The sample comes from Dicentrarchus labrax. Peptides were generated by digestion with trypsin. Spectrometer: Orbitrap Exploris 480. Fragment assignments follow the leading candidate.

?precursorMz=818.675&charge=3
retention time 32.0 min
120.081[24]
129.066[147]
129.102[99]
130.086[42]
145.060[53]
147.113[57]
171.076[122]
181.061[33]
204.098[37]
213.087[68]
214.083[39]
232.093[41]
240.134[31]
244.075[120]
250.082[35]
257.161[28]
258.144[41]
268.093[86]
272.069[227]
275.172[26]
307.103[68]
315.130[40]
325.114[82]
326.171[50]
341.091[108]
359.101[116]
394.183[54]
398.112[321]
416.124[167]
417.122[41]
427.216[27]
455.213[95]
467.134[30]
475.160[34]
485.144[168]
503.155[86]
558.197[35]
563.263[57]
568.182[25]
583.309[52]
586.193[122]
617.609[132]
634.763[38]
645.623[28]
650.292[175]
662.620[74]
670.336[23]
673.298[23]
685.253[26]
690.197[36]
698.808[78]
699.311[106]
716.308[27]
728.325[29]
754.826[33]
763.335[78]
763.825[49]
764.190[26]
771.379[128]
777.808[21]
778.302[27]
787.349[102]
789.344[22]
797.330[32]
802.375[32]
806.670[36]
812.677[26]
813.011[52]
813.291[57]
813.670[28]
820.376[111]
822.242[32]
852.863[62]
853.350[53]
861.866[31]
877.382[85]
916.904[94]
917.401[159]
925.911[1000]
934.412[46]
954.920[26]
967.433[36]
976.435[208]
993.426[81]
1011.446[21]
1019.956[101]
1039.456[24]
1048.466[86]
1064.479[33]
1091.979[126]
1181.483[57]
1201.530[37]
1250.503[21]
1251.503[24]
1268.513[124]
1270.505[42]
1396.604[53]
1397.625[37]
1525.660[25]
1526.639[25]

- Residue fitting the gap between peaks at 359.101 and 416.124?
  Difference 57.023, in line with glycine (G) (residue mass 57.021).

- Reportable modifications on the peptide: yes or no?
  Yes - cyclisation to pyroglutamate on the N-terminus, carbamidomethylation on C2, carbamidomethylation on C13 and carbamidomethylation on C18.

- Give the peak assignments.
  * 147.113 = y1 +K
* 275.172 = y2 +Q
* 563.263 = y4 +C[Carbamidomethyl]Q
* 650.292 = y5 +S
* 787.349 = y6 +H
* 394.183 = y6^2
* 934.412 = y7 +F
* 1181.483 = y9 +C[Carbamidomethyl]S
* 1268.513 = y10 +S
* 634.763 = y10^2
* 1396.604 = y11 +K
* 698.808 = y11^2
* 1525.660 = y12 +E
* 763.335 = y12^2
* 877.382 = y14^2 +DL
* 925.911 = y15^2 +P
* 976.435 = y16^2 +T
* 1019.956 = y17^2 +S
* 1048.466 = y18^2 +G
* 699.311 = y18^3
* 1091.979 = y19^2 +S
* 728.325 = y19^3
* 272.069 = b2 +[Gln->pyro-Glu]-QC[Carbamidomethyl]
* 359.101 = b3 +S
* 416.124 = b4 +G
* 503.155 = b5 +S
* 129.102 = y1-H2O
* 130.086 = y1-NH3
* 257.161 = y2-H2O
* 258.144 = y2-NH3
* 917.401 = y7-NH3
* 1250.503 = y10-H2O
* 1251.503 = y10-NH3
* 916.904 = y15-H2O^2
* 967.433 = y16-H2O^2
* 1011.446 = y17-NH3^2
* 1039.456 = y18-H2O^2
* 341.091 = b3-H2O
* 398.112 = b4-H2O
* 485.144 = b5-H2O
* 586.193 = b6-H2O
* 244.075 = a2
* 475.160 = a5
* 812.677 = precursor-H2O^3
* 145.060 = internal SG
* 213.087 = internal PD
* 214.083 = internal SGS-H2O
* 232.093 = internal SGS
* 326.171 = internal PDL
* 427.216 = internal TPDL
* 455.213 = internal PDLE
* 583.309 = internal PDLEK
* 670.336 = internal PDLEKS
* 120.081 = immonium F
* 813.011 = precursor-H2O^3 isotope

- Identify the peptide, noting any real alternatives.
  [Gln->pyro-Glu]-QC[Carbamidomethyl]SGSTPDLEKSC[Carbamidomethyl]SFHSC[Carbamidomethyl]QQK
Reliability: firm
Other candidates: none